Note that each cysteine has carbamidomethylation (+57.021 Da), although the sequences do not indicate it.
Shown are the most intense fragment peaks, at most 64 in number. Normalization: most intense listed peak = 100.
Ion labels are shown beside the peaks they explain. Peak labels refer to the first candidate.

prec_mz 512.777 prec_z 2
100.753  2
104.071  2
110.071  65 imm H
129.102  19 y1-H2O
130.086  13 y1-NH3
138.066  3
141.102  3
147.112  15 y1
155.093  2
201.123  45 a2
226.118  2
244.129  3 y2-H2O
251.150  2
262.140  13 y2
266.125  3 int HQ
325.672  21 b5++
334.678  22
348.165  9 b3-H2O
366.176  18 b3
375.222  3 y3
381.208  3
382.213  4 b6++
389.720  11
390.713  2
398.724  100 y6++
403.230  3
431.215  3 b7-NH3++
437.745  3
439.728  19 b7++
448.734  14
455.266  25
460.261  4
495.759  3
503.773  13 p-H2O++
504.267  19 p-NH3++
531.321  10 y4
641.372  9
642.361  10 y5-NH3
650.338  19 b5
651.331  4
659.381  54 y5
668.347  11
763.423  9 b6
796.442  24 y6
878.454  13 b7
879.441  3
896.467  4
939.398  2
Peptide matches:
1. EVHQRIN[+0.9840]K (high)
Mods: deamidation on N7; Elemental formula: C43H73N15O14; Monoisotopic mass: 1023.5461 Da; Protein: Outer dynein arm-docking complex subunit 1 (ODAD1, Q96M63); Location: 11-18; Taxon: Homo sapiens

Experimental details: Organism: Homo sapiens. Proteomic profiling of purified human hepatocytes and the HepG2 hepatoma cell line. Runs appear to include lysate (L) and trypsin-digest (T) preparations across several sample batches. Conditions of this sample: method: Q Exactive, LC-MS/MS. Enzyme used for proteolysis: trypsin. Spectra were acquired by HCD fragmentation.